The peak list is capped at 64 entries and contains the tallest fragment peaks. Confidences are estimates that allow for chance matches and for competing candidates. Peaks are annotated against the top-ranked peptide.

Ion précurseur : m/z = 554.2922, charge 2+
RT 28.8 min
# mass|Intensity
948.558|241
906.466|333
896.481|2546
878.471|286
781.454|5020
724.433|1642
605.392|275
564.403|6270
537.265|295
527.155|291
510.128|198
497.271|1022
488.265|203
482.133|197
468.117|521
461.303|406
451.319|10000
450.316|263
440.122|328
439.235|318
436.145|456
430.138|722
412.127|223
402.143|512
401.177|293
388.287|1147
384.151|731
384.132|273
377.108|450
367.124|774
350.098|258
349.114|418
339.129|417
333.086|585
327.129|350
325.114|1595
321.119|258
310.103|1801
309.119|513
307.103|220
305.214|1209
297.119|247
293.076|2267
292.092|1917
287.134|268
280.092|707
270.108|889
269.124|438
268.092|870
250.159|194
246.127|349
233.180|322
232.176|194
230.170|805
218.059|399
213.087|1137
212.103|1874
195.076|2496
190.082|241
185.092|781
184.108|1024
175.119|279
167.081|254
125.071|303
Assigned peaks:
- 451.319: y1
- 564.403: y2
- 781.454: y4
- 896.481: y5
- 195.076: b2-NH3
- 212.103: b2
- 310.103: b3-NH3
- 724.433: y3
- 305.214: intact tag
- 213.087: int. PD
- 184.108: a2
- 497.271: y6++
- 270.108: int. PDG
- 185.092: int. PD-CO
- 367.124: b4-NH3
- 384.151: b4
- 430.138: int. PDGC[Carbamidomethyl]
- 333.086: int. DGC[Carbamidomethyl]
- 309.119: b3-H2O
- 218.059: int. GC[Carbamidomethyl]
- 327.129: b3
- 527.155: b5-NH3
- 878.471: y5-H2O
- 488.265: y6-H2O++
Candidates, best first:
- NPDGC[Carbamidomethyl]LK[TMTpro]	secure
Modified residues: carbamidomethylation on C5 and a TMTpro tag on K7
Chemical formula: C40[13C]7H79N11[15N]2O15S
Mass error: -1.5 ppm
Intensity explained: 69%
Cleavages seen: 6 of 6
Protein: Basement membrane-specific heparan sulfate proteoglycan core protein (HSPG2, P98160)
Residues: 917-923
Observed mass: 1106.570 Da
Order not shown by the fragments: none

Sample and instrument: Organism(s): Homo sapiens. Digestion: trypsin. Data were collected with HCD fragmentation on Orbitrap Exploris 480.